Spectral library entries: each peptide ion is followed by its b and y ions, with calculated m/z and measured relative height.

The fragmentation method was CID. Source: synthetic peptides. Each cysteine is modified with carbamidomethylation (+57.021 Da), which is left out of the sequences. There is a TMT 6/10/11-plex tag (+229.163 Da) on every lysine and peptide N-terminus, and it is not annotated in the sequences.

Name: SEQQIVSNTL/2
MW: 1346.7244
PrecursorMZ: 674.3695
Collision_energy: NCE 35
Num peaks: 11
233.150 7 y2+
347.193 4 y3+
434.225 37 y4+
533.293 30 y5+
574.303 11 b3+
646.377 22 y6+
702.362 7 b4+
815.446 44 b5+
914.514 100 b6+
1001.547 15 b7+
1115.589 11 b8+

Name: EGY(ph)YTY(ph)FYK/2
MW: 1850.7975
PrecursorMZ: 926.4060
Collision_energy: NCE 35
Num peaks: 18
359.213 68 b1+
376.276 100 y1+
416.234 29 b2+
515.746 1 y5++
539.339 85 y2+
659.264 93 b3+
686.407 97 y3+
718.793 2 y7++
747.303 4 y8++
822.327 62 b4+
929.437 6 y4+
1030.485 64 y5+
1166.405 39 b6+
1193.548 96 y6+
1313.473 43 b7+
1436.578 17 y7+
1476.536 78 b8+
1493.599 72 y8+

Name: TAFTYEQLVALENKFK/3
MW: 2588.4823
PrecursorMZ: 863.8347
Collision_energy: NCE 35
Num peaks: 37
331.218 11 b1+
376.276 63 y1+
402.255 11 b2+
440.805 11 y3++
497.826 42 y4++
523.344 32 y2+
549.323 26 b3+
562.347 24 y5++
618.889 32 y6++
650.371 37 b4+
654.408 47 y7++
703.942 39 y8++
760.484 24 y9++
813.434 100 b5+
824.514 45 y10++
880.602 16 y3+
889.035 16 y11++
942.477 32 b6+
970.567 29 y12++
994.645 42 y4+
1021.090 50 y13++
1034.080 47 b14++
1070.536 61 b7+
1094.625 68 y14++
1107.614 45 b15++
1123.688 53 y5+
1130.143 26 y15++
1183.620 26 b8+
1236.772 29 y6+
1282.688 24 b9+
1307.809 45 y7+
1353.725 24 b10+
1406.877 18 y8+
1466.809 8 b11+
1519.961 5 y9+
1595.852 11 b12+
1709.895 3 b13+

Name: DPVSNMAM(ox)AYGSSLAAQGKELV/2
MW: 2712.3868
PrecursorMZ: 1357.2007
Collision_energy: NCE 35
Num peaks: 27
541.318 1 b3+
742.393 2 b5+
774.492 4 y5+
873.434 4 b6+
885.469 1 y15++
902.551 3 y6+
944.471 5 b7+
973.588 5 y7+
1044.625 6 y8+
1091.506 3 b8+
1157.709 1 y9+
1162.543 10 b9+
1177.598 3 b19++
1185.106 2 y21++
1242.119 8 b20++
1244.741 4 y10+
1298.661 8 b21++
1325.607 100 b10+
1331.773 4 y11+
1382.628 1 b11+
1388.795 10 y12+
1551.858 7 y13+
1622.895 3 y14+
1669.776 1 b14+
1740.813 2 b15+
1811.851 1 b16+
1840.968 1 y16+

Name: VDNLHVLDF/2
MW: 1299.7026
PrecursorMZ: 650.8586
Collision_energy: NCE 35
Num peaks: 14
281.113 3 y2+
394.197 2 y3+
404.729 79 b5++
444.266 5 b2+
454.264 72 b6++
493.266 2 y4+
510.806 35 b7++
558.308 5 b3+
568.319 100 b8++
630.325 4 y5+
671.393 27 b4+
808.451 15 b5+
857.452 1 y7+
907.520 9 b6+

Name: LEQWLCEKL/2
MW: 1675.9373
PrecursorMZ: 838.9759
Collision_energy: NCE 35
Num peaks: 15
343.254 28 b1+
472.297 64 b2+
489.360 59 y2+
600.355 61 b3+
618.402 22 y3+
773.429 100 b8++
778.433 75 y4+
786.435 56 b4+
891.517 65 y5+
899.519 48 b5+
1059.549 19 b6+
1077.596 58 y6+
1188.592 64 b7+
1205.655 59 y7+
1334.698 48 y8+

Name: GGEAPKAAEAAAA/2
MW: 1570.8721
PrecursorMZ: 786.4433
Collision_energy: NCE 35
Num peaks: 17
344.213 1 b2+
473.256 13 b3+
499.805 6 b6++
535.324 9 b7++
544.293 7 b4+
570.843 13 b8++
635.364 54 b9++
670.882 60 b10++
706.401 100 b11++
741.919 77 b12++
931.541 1 y8+
998.604 1 b6+
1028.594 11 y9+
1069.641 2 b7+
1099.631 8 y10+
1140.678 1 b8+
1285.695 1 y12+

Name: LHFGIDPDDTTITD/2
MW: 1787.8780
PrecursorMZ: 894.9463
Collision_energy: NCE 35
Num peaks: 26
343.254 4 b1+
480.313 8 b2+
550.272 5 y5+
562.801 7 b8++
620.314 12 b9++
627.382 10 b3+
665.299 8 y6+
670.838 32 b10++
684.403 8 b4+
721.362 48 b11++
723.823 3 y13++
777.904 48 b12++
780.326 11 y7+
797.487 22 b5+
828.428 38 b13++
877.379 81 y8+
912.514 100 b6+
992.405 5 y9+
1009.567 3 b7+
1105.490 1 y10+
1124.594 14 b8+
1239.621 15 b9+
1309.579 3 y12+
1340.668 4 b10+
1441.716 3 b11+
1446.638 3 y13+

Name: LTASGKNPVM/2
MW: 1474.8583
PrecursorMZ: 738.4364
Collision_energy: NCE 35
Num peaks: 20
343.254 15 b1+
346.180 3 y3+
444.302 13 b2+
460.222 2 y4+
508.829 13 b6++
515.339 10 b3+
516.789 2 y8++
565.850 75 b7++
567.313 1 y9++
602.371 7 b4+
614.377 26 b8++
659.393 6 b5+
663.911 100 b9++
817.480 3 y5+
874.502 11 y6+
961.534 19 y7+
1016.650 4 b6+
1032.571 16 y8+
1130.693 11 b7+
1133.619 33 y9+